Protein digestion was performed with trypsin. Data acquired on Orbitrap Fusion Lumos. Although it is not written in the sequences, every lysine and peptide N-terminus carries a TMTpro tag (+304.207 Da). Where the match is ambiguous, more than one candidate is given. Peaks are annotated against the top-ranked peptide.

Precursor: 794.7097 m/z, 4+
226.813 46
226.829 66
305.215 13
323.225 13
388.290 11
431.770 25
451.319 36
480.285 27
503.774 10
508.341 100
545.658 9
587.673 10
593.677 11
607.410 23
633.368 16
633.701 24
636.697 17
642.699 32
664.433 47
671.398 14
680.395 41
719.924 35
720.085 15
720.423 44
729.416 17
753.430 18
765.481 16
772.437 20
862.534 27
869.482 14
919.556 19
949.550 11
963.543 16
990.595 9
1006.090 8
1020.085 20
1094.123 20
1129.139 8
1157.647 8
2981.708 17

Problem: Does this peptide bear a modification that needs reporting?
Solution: No, nothing to report.

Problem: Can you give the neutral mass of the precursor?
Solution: Neutral mass = 4 × (m/z − 1.00728) = 3174.810 Da.

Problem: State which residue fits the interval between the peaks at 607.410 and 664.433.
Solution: Difference 57.023, in line with glycine (G) (residue mass 57.021).

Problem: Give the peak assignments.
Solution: 305.215 = whole tag, 431.770 = y6++, 451.319 = y1+, 480.285 = b8+++, 503.774 = b7++, 508.341 = y2+, 545.658 = b10+++, 593.677 = b12+++, 607.410 = y3+, 642.699 = b13+++, 664.433 = y4+, 680.395 = b14+++, 719.924 = b8++, 720.423 = b8++ isotope, 729.416 = b15+++, 765.481 = y5+, 862.534 = y6+, 869.482 = b6+, 919.556 = y7+, 963.543 = b13++, 990.595 = y8+, 1020.085 = b14++, 1129.139 = b16++, 1157.647 = b17++

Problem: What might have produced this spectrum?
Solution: AGLGHEHKPVGSFLFAGPTGVGK
How sure: confident
Alternative assignments: none in contention